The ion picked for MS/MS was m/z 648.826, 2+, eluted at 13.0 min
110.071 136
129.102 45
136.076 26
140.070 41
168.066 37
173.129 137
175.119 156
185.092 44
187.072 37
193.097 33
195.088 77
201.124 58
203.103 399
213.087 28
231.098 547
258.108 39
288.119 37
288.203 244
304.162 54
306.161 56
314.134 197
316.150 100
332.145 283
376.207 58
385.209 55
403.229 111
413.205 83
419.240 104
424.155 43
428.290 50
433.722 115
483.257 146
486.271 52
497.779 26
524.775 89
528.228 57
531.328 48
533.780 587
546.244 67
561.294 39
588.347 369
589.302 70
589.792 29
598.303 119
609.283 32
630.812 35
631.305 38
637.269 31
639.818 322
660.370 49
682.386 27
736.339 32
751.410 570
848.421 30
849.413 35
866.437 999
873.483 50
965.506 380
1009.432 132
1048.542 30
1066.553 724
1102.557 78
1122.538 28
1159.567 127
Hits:
1. TETVDYGKVER: high
Mods: none
Matched intensity: 79%
Precursor neutral mass: 1295.637 Da
Stretches of unproven order: none
Assigned peaks: {"imm(Y)": 136.076, "int TV-CO": 173.129, "y1": 175.119, "int TV": 201.124, "a2": 203.103, "b2-H2O": 213.087, "b2": 231.098, "y2": 304.162, "b3-H2O": 314.134, "int TVD": 316.150, "b3": 332.145, "y6++": 376.207, "y3": 403.229, "b4-H2O": 413.205, "y7++": 433.722, "y8++": 483.257, "y9-H2O++": 524.775, "b5-H2O": 528.228, "y4": 531.328, "y9++": 533.780, "b5": 546.244, "y5": 588.347, "y10-H2O++": 589.302, "y10-NH3++": 589.792, "y10++": 598.303, "parent-H2O++": 639.818, "y6": 751.410, "y7-H2O": 848.421, "y7-NH3": 849.413, "y7": 866.437, "y8": 965.506, "y9-H2O": 1048.542, "y9": 1066.553, "b10": 1122.538}

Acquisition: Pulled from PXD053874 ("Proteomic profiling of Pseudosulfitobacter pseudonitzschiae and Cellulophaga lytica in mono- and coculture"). The study covers Cellulophaga lytica and Pseudosulfitobacter pseudonitzschiae. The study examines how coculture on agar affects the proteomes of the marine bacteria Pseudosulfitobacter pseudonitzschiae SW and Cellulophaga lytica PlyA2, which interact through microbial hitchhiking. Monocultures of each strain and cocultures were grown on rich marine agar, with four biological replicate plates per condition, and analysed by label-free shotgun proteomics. Sample details: material: cells from agar colonies; medium: RMAR agar (1.2% agar). Protease: trypsin. Spectra were recorded on Orbitrap Exploris 480 using HCD fragmentation.